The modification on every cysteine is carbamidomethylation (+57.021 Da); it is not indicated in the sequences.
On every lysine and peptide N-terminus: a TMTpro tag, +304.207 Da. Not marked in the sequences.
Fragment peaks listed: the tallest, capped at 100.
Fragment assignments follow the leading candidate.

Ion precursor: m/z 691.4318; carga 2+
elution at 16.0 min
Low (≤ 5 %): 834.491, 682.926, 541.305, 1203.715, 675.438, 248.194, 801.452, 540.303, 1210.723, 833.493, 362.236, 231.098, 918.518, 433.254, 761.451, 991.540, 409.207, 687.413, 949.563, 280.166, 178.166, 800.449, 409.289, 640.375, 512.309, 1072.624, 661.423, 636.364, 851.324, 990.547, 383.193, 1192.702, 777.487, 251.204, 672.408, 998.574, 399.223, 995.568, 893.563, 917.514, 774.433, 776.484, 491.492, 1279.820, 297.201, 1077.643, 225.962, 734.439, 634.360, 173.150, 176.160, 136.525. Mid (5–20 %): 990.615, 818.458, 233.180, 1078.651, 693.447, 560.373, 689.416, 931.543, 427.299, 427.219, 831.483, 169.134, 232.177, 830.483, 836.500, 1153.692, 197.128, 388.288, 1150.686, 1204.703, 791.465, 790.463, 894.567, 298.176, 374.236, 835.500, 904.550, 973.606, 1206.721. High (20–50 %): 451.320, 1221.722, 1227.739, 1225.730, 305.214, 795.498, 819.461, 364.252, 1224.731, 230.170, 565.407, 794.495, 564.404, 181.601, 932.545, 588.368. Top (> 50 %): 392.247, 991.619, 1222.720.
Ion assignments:
- 280.166: int. PVT-H2O
- 298.176: int. PVT
- 305.214: whole tag
- 364.252: a1
- 392.247: b1
- 427.219: int. PVTE
- 451.320: y1
- 540.303: int. PVTEL
- 560.373: a3
- 564.404: y2
- 588.368: b3
- 661.423: a4
- 675.438: y3-H2O
- 689.416: b4
- 693.447: y3
- 776.484: y4-H2O
- 790.463: a5
- 791.465: a5 isotope
- 794.495: y4
- 800.449: b5-H2O
- 818.458: b5
- 893.563: y5
- 931.543: b6
- 990.615: y6
Possible sequences:
1) SPVTELK - 0.99
Modified residues: only the fixed ones; Monoisotopic mass: 1380.8474 Da; Bond coverage: 6 of 6; Protein's organism: Mus musculus; Precursor neutral mass: 1380.849 Da; Peptide ends: one end was not made by the enzyme; Order taken from the database: none

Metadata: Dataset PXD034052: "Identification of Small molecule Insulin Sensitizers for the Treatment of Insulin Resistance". Taxonomy: Mus musculus. Experimental condition: multiplex: pooled TMTpro-16plex channels of mixed experimental conditions. The digest was prepared with trypsin. Note that the data were acquired on Orbitrap Eclipse with HCD fragmentation.